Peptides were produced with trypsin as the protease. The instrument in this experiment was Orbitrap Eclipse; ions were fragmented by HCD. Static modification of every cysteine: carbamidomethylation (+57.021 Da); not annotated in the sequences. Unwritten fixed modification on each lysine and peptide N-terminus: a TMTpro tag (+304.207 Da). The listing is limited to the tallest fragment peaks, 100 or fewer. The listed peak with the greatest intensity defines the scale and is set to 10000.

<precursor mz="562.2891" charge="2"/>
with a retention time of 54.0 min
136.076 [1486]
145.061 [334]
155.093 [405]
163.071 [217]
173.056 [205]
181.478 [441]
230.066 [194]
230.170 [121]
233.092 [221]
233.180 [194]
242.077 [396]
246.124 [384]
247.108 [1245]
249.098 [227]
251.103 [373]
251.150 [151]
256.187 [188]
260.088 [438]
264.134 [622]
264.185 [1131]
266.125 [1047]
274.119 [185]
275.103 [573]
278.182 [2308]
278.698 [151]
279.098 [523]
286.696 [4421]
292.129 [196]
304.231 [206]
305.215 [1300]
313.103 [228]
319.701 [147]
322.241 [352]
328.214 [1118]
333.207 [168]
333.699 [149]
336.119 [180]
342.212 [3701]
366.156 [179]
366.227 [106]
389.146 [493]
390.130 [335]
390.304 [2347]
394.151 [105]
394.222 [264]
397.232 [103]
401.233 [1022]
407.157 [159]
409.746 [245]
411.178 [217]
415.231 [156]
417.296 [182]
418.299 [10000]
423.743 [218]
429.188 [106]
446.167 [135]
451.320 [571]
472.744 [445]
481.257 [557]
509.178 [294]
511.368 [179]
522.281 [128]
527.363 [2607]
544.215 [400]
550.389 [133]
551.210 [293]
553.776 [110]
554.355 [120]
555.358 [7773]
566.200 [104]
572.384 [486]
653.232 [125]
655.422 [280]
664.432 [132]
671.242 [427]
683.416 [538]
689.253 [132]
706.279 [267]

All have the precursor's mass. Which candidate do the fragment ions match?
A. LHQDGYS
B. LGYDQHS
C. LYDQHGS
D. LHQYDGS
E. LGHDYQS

Option D, LHQYDGS. Matched fragment ions of the b and y series: 4 for A, 2 for B, 4 for C, 7 for D and 2 for E.

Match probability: 0.90
Ions assigned: 163.071 = y2 | 706.279 = y6 | 418.299 = b1 | 555.358 = b2 | 683.416 = b3 | 423.743 = b4++ | 481.257 = b5++ | 145.061 = y2-H2O | 260.088 = y3-H2O | 551.210 = y5-H2O | 689.253 = y6-NH3 | 415.231 = b4-NH3++ | 472.744 = b5-NH3++ | 390.304 = a1 | 527.363 = a2 | 655.422 = a3 | 553.776 = p-NH3++ | 173.056 = int(DG) | 251.103 = int(YD-CO) | 264.134 = int(QY-CO) | 266.125 = int(HQ) | 279.098 = int(YD) | 292.129 = int(QY) | 336.119 = int(YDG) | 407.157 = int(QYD) | 429.188 = int(HQY) | 544.215 = int(HQYD) | 136.076 = imm Y | 305.215 = whole tag